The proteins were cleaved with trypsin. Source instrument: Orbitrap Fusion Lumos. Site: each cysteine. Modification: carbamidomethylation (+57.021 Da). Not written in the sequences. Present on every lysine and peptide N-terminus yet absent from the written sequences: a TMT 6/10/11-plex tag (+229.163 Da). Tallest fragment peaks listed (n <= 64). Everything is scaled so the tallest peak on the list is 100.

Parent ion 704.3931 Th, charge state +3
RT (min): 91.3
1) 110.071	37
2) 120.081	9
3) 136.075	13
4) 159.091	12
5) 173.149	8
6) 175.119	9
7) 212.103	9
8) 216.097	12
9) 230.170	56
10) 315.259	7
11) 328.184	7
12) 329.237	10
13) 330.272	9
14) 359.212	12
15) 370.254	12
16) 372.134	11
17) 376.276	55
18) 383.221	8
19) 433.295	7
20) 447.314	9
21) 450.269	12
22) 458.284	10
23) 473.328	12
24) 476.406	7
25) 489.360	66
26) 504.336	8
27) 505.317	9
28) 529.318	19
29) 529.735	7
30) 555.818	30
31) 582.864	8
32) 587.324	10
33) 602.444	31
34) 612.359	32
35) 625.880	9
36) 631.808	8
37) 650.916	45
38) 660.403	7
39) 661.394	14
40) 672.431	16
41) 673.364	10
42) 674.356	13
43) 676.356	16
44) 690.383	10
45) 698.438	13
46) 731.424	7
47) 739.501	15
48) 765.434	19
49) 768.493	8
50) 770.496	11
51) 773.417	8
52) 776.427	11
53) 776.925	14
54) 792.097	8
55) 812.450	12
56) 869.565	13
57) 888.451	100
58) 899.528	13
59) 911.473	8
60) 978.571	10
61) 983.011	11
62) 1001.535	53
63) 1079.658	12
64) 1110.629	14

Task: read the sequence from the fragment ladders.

Given a precursor m/z of 704.3931 and a charge of 3+, the neutral mass equals 2110.157 Da.

Stepping through the y ions from the C-terminus, beginning from water plus a proton (19.018):
y1 376.276: +357.258 = K(+229.16)
y2 489.360: +113.084 = L/I
y3 602.444: +113.084 = L/I
y4 739.501: +137.057 = H
y5 899.528: +160.027 = C(+57.02)
y7 1110.629: +211.101 = a gap, perhaps N + P
Last y ion to whole peptide (MH+): 1000.54 = a stretch of undetermined residues

Reading from the N-terminal end, the b series starts at a proton (1.007):
b1 359.212: +358.205 = E with the terminal +229.16
b2 458.284: +99.072 = V
b3 587.324: +129.040 = E
b4 674.356: +87.032 = S
b5 773.417: +99.061 = V
b6 888.451: +115.034 = D
b7 1001.535: +113.084 = L/I

These singly charged ions give only part of the sequence: EVESVDL[gap 211.101]CHLLK. Leu and Ile weigh the same, so both are written L.

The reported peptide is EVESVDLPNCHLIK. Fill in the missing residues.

Gap 211.101 -> PN (211.096)
Calculated mass 2110.150 Da; observed 2110.157 Da.

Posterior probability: 99%
Interpreted peaks: [(110.071, "H immonium"), (212.103, "internal PN"), (230.170, "tag ion"), (328.184, "internal VDL"), (359.212, "b1"), (370.254, "y4^2"), (372.134, "internal PNC"), (376.276, "y1"), (450.269, "y5^2"), (458.284, "b2"), (489.360, "y2"), (555.818, "y7^2"), (587.324, "b3"), (602.444, "y3"), (612.359, "y8^2"), (674.356, "b4"), (739.501, "y4"), (773.417, "b5"), (888.451, "b6"), (899.528, "y5"), (1001.535, "b7"), (1110.629, "y7")]